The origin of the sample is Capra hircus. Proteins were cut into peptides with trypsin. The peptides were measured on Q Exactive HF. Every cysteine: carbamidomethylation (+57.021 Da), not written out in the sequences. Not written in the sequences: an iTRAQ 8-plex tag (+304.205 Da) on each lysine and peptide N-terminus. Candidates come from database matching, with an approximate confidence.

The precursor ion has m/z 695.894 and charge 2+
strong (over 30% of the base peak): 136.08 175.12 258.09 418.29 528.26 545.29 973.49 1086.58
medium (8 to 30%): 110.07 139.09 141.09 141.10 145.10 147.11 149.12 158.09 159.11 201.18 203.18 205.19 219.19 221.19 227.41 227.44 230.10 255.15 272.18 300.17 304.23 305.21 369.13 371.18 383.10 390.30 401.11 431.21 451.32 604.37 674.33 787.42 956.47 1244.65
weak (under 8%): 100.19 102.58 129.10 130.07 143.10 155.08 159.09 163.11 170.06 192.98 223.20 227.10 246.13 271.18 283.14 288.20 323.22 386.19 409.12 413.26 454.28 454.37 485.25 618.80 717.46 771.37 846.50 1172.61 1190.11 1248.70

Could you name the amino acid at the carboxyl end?
Arginine (R).

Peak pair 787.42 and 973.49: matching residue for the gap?
gap=186.07; residue=tryptophan (W); residue mass=186.08

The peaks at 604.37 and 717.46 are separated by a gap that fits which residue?
Measured gap 113.09 versus residue mass 113.08: a match to leucine or isoleucine (L/I).

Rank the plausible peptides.
- IWLEPCIR | very strong

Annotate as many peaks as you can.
[(158.09, "y1-NH3+"), (159.09, "imm. W"), (175.12, "y1+"), (271.18, "y2-NH3+"), (288.20, "y2+"), (390.30, "a1+"), (418.29, "b1+"), (431.21, "y3-NH3+"), (528.26, "y4-NH3+"), (545.29, "y4+"), (604.37, "b2+"), (674.33, "y5+"), (717.46, "b3+"), (787.42, "y6+"), (846.50, "b4+"), (956.47, "y7-NH3+"), (973.49, "y7+")]